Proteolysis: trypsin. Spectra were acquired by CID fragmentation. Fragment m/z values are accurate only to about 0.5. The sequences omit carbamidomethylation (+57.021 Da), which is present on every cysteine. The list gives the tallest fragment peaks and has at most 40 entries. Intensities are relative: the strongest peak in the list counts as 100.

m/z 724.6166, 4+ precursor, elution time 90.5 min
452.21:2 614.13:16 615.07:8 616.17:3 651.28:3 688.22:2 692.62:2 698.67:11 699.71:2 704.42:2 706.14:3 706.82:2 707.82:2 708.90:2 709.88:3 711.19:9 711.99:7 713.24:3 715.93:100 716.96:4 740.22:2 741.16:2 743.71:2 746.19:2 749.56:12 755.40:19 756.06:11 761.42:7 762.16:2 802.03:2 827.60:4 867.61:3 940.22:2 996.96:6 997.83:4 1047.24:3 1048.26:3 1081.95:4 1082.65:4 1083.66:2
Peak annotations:
- y6+, 614.13
- y6+ 13C, 615.07
- b18+++, 698.67
- b12++, 704.42
- b17++, 996.96
What it could be:
  FETPLLHALTHFLEDDLTSTPTPGDK (45%)
  FETPLLHALTHFLEDDITSTPTPGDK (45%)
I/L variants: identical fragment masses.
Precursor neutral mass: 2894.437 Da